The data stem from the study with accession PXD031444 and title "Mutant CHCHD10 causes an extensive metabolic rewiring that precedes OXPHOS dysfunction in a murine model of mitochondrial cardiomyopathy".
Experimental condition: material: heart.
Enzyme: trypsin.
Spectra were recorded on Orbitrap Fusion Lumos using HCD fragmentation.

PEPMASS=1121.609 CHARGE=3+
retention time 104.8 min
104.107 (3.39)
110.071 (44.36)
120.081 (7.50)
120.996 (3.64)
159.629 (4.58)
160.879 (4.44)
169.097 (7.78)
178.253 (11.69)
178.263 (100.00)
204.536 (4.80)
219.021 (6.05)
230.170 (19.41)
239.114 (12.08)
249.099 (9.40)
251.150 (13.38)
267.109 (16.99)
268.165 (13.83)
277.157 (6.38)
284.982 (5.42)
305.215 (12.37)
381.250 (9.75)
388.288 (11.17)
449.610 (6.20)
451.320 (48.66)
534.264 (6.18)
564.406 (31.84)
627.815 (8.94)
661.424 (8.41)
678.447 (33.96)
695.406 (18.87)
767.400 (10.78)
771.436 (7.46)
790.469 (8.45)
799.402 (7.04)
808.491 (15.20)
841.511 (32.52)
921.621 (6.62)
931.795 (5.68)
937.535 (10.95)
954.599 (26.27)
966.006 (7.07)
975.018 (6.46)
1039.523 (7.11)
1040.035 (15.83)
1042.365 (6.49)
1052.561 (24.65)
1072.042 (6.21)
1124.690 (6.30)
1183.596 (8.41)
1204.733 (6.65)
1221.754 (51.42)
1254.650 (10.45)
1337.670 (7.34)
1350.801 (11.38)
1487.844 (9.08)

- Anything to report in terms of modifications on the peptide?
  The answer is yes: a TMTpro tag on K3, oxidation on M9 and a TMTpro tag on K23.

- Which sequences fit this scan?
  {"FDK[TMTpro]IEDMAM[Oxidation]LTFLHEPAVLYNLK[TMTpro]": "90%", "FDK[TMTpro]IEDMAMLTFLH[Oxidation]EPAVLYNLK[TMTpro]": "5%"}

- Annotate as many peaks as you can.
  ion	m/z
y8	1221.75
y1	451.32
immonium H	110.07
y3	678.45
y4	841.51
y2	564.41
y5	954.60
b6	1052.56
b3	695.41
internal-HE	267.11
b4	808.49
internal-PAV	268.17
internal-LH	251.15
cleaved tag	305.22
internal-HE-CO	239.11
y9	1350.80
b5	937.54
b8	1254.65
internal-PAVL	381.25
internal-HE-H2O	249.10
y10	1487.84
b8^2	627.82
b4-H2O	790.47
y3-NH3	661.42
b7	1183.60
internal-PA	169.10
immonium F	120.08
b9-CH4SO	1337.67
b11-H2O^2	799.40
y8-NH3	1204.73
internal-LY	277.16
y7	1124.69

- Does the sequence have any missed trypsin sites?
  Count: 1. Location: after K3.

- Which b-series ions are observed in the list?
  b3, b4, b5, b6, b7 and b8.